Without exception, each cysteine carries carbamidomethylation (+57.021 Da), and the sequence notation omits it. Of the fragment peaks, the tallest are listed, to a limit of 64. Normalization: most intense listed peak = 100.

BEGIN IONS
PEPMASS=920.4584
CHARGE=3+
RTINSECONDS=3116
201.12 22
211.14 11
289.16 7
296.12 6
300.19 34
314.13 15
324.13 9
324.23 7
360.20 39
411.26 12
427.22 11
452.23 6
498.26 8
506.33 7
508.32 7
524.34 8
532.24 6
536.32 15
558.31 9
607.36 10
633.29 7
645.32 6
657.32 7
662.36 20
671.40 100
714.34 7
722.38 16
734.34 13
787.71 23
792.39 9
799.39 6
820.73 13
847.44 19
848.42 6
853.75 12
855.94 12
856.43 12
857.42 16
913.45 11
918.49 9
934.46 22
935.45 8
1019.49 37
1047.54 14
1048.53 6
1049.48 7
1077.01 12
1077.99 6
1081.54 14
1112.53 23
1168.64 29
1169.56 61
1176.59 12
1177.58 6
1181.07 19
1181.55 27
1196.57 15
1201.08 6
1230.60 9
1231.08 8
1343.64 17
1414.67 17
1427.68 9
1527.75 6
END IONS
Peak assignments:
ion	m/z
b2	201.12
y3	289.16
b3	300.19
internal HAD	324.13
y4	360.20
a5	508.32
y6	532.24
b5	536.32
b6	607.36
y7	633.29
y13 2+	657.32
y15 2+	714.34
b7	722.38
y8	734.34
b16 2+	792.39
y17 2+	799.39
y25 3+	820.73
y9	847.44
y26 3+	853.75
y18 2+	855.94
b18 2+	913.45
b9	934.46
y21 2+	1019.49
y11	1047.54
b10	1049.48
y22 2+	1077.01
y23 2+	1112.53
y12	1176.59
y24 2+	1181.07
y25 2+	1230.60
y15	1427.68
Assignment: TVVVHADPDDLGLGGHELSLTTGN(deam)AGGR
Confidence: firm
Modified residues: deamidation on N24 | Chemical formula: C116H187N35O43 | Monoisotopic mass: 2758.3522 Da | Precursor mass error: +0.4 ppm | Explained intensity: 46% | Bond coverage: 20 of 27 | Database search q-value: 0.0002 | Taxon: Psylliodes chrysocephalus | Precursor neutral mass: 2758.353 Da | Order not fixed by the main ion series: T1-V2, P8-D9, G12-L13, G23-N24, G26-R28

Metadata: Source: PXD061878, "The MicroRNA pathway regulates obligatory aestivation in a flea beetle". Taxon: Psylliodes chrysocephalus. Experimental condition: material: whole body, adult females (pool of 4). Cleavage enzyme: trypsin. Setup: Q Exactive, HCD.